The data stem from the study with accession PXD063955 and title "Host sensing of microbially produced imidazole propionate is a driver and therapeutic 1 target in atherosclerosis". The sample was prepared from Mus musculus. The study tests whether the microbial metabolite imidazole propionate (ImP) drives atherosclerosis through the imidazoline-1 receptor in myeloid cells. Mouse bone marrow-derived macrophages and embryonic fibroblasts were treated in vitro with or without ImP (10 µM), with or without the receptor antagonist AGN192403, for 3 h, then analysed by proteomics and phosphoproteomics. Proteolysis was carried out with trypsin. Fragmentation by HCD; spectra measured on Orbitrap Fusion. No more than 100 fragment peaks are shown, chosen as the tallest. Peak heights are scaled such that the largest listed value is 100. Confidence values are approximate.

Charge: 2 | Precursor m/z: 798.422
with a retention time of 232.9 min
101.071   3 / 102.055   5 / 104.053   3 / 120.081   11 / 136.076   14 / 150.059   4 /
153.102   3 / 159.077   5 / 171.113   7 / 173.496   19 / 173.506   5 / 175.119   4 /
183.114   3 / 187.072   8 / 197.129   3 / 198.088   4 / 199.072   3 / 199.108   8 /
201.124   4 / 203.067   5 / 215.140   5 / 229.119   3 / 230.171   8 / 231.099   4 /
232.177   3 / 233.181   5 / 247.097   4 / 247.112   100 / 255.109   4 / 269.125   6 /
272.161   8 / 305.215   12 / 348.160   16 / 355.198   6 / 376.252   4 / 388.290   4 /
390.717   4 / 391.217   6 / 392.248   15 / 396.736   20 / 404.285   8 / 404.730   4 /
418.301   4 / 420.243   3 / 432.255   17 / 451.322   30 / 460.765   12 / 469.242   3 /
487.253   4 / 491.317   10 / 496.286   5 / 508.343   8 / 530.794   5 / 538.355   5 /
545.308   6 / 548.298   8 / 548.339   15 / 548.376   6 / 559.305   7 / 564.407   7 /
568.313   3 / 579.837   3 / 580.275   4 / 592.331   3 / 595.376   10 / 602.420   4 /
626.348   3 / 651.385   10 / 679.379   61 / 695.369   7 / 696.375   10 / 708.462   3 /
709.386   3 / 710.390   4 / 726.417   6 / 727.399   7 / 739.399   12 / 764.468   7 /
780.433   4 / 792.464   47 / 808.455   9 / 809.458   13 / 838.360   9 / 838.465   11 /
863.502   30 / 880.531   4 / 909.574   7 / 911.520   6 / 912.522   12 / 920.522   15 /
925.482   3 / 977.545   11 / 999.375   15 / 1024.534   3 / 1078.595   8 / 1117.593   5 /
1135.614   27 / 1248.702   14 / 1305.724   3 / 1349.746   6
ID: [+304.2071]-SVGMIAGGTGITPM - almost certain
Modified residues: a TMTpro tag on the N-terminus; Share of listed intensity explained: 48%; Backbone bonds with an ion: 13 of 13; Peptide ends: one end was not made by the enzyme; Order not shown by the fragments: none
Fragment ions:
247.112  y2
679.379  b4
792.464  b5
863.502  b6
1135.614  b10
348.160  y3
920.522  b7
392.248  b1
548.339  b3
1248.702  b11
305.215  intact tag
977.545  b8
651.385  a4
491.317  b2
199.108  TP internal
1078.595  b9
272.161  TGI internal
171.113  GI internal
764.468  a5
1349.746  b12
1117.593  b10-H2O
159.077  GT internal
215.140  IT internal
150.059  y1
197.129  IT-H2O internal
104.053  imm(M)